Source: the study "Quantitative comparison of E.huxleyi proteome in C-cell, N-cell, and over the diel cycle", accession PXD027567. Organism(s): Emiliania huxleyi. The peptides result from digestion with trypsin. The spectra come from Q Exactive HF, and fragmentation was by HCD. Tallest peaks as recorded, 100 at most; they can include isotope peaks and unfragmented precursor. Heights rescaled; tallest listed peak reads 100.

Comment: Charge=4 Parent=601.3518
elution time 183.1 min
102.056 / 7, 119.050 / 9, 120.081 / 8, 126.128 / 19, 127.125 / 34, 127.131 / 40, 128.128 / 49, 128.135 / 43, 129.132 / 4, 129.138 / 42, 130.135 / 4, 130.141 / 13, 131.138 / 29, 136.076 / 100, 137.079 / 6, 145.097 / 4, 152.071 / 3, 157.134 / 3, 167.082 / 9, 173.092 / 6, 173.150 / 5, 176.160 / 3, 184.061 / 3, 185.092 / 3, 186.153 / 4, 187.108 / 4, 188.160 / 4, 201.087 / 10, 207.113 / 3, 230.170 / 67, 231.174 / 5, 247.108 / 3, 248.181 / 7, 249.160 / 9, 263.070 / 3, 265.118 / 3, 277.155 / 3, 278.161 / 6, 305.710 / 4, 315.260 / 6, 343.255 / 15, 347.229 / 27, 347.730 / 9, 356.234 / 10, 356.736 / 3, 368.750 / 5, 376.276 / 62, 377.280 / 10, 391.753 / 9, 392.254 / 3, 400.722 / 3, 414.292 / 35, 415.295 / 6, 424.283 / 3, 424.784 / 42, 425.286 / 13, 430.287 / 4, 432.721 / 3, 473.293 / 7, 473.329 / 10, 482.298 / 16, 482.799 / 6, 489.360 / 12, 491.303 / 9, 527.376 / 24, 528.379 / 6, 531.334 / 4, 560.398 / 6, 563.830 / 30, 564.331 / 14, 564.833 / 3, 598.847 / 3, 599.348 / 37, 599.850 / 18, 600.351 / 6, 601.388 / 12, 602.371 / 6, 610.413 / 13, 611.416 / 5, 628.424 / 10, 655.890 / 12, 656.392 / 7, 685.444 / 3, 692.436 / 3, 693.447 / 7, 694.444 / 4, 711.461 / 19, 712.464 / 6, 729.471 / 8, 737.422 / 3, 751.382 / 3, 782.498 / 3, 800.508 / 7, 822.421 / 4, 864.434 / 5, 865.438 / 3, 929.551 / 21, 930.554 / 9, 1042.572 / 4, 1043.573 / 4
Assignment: [TMT6plex]-IALTTAEYLAYDK[TMT6plex]DK[TMT6plex]
Est. probability: 99%
Modifications: a TMT 6/10/11-plex tag on the N-terminus, a TMT 6/10/11-plex tag on K13 and a TMT 6/10/11-plex tag on K15 | Chemical formula: C102[13C]12H183N20[15N]3O32 | Calculated monoisotopic mass: 2401.3713 Da | Precursor mass error: +2.8 ppm | Bond coverage: 14 of 14 | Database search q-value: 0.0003 | Neutral mass: 2401.378 Da
Peak identities: y1 (376.276), y2 (491.303), y3 2+ (424.784), y4 2+ (482.298), y5 2+ (563.830), y6 2+ (599.348), y7 2+ (655.890), y8 2+ (737.422), b1 (343.255), b2 (414.292), b3 (527.376), b4 (628.424), b5 (729.471), b6 (800.508), b7 (929.551), y2-H2O (473.293), b4-H2O (610.413), b5-H2O (711.461), b6-H2O (782.498), a1 (315.260), internal TA-CO (145.097), internal TA (173.092), internal AE (201.087), internal YL-CO (249.160), internal YL (277.155), internal YDK[TMT6plex]D (751.382), imm(E) (102.056), imm(Y) (136.076), tag ion (230.170), reporter ion (126.128), reporter ion (127.125), reporter ion (127.131), reporter ion (128.128), reporter ion (128.135), reporter ion (129.132), reporter ion (129.138), reporter ion (130.135), reporter ion (130.141), reporter ion (131.138), imm(Y) isotope (137.079), tag ion isotope (231.174), y1 isotope (377.280), b2 isotope (415.295), y3 2+ isotope (425.286), y4 2+ isotope (482.799), b3 isotope (528.379), y5 2+ isotope (564.331), y5 2+ 2nd isotope (564.833), y6 2+ isotope (599.850), y6 2+ 2nd isotope (600.351), b4-H2O isotope (611.416), y7 2+ isotope (656.392), b5-H2O isotope (712.464), b7 isotope (930.554)